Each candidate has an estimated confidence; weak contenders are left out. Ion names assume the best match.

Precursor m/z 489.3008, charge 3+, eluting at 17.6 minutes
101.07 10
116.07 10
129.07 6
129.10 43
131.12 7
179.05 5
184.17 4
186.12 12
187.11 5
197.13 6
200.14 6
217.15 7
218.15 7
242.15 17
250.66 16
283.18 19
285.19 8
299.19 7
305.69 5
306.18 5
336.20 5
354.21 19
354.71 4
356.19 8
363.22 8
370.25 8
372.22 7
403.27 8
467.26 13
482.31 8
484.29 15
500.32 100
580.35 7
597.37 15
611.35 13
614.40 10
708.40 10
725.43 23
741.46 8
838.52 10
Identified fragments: imm. Q (101.07) | y1-H2O (129.10) | int. GK (186.12) | y2-H2O (200.14) | y2 (218.15) | y5-NH3(2+) (242.15) | y5(2+) (250.66) | int. PGK (283.18) | b5(2+) (299.19) | y6-NH3(2+) (306.18) | b6-H2O(2+) (354.21) | b6-NH3(2+) (354.71) | int. LQN (356.19) | b6(2+) (363.22) | b3 (370.25) | y4 (403.27) | b4-NH3 (467.26) | b4 (484.29) | y5 (500.32) | b5-NH3 (580.35) | b5 (597.37) | y6-NH3 (611.35) | b6-NH3 (708.40) | b6 (725.43) | y7 (741.46) | b7 (838.52)
Leading candidate: KLQNLQLQPGKAK
P(correct): 0.99
Chemical formula: C65H116N20O18
Calculated monoisotopic mass: 1464.8776 Da
Bond coverage: 8 of 12
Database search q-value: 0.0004
Protein match: Sterol carrier protein 2 (Scp2, P32020)
Protein positions: 534-546
Precursor neutral mass: 1464.881 Da
Residues whose order the peaks leave open: K1-Q3, G10-K11, A12-K13

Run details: Species sampled: Mus musculus. Undigested sample; no protease applied. MS2 fragmentation method: HCD.